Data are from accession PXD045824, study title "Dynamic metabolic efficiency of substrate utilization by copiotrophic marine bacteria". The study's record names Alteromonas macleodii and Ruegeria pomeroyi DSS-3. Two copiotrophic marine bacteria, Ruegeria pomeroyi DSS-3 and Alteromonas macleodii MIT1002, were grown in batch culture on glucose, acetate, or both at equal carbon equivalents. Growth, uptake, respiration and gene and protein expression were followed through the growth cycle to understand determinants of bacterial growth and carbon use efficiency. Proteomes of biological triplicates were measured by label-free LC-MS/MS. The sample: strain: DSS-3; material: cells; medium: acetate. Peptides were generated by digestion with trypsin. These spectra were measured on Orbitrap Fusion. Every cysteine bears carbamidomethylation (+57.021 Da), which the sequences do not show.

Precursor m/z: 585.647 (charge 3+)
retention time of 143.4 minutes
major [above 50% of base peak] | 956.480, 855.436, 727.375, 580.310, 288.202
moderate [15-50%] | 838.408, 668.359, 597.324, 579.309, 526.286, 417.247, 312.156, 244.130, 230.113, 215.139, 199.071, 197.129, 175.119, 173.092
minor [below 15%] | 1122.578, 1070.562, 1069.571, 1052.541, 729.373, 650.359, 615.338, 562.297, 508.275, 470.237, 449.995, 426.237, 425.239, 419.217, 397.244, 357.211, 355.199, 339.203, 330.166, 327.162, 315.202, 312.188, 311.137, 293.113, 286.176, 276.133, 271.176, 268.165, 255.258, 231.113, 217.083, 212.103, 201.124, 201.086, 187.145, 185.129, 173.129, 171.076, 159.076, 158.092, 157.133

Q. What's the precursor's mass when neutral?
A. The expression (m/z − 1.00728) × 3 evaluates to 1753.919 Da.

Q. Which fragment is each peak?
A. internal-AL-CO at 157.133 | y1-NH3 at 158.092 | internal-TA at 173.092 | internal-SL-CO at 173.129 | y1 at 175.119 | internal-AL at 185.129 | internal-LT-CO at 187.145 | internal-LT-H2O at 197.129 | b2-H2O at 199.071 | internal-SL at 201.124 | internal-TQ-H2O at 212.103 | internal-LT at 215.139 | b2 at 217.083 | internal-TQ at 230.113 | internal-TAA at 244.130 | internal-LTA-H2O at 268.165 | y2-NH3 at 271.176 | internal-QF at 276.133 | internal-LTA at 286.176 | y2 at 288.202 | internal-YE at 293.113 | internal-FY at 311.137 | b3-H2O at 312.156 | b3 at 330.166 | internal-LTAA at 357.211 | y3 at 417.247 | y6-H2O²⁺ at 419.217 | b4-H2O at 425.239 | y7-NH3²⁺ at 470.237 | b5-H2O at 526.286 | y4-H2O at 562.297 | y4 at 580.310 | b6-H2O at 597.324 | b6 at 615.338 | b7-H2O at 668.359 | y5 at 727.375 | y6-NH3 at 838.408 | y6 at 855.436 | y7 at 956.480 | y8-NH3 at 1052.541 | y8 at 1069.571 | y9-H2O at 1122.578

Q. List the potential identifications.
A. ESLLTAALTQFYEIR (very high, 99%)

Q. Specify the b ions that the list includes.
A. b2, b3 and b6.

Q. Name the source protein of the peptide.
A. ATPase, AAA family (SPO2512, Q5LQH8, Ruegeria pomeroyi), residues 200 to 214.

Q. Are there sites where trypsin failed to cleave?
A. None.

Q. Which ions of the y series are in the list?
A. y1, y2, y3, y4, y5, y6, y7 and y8.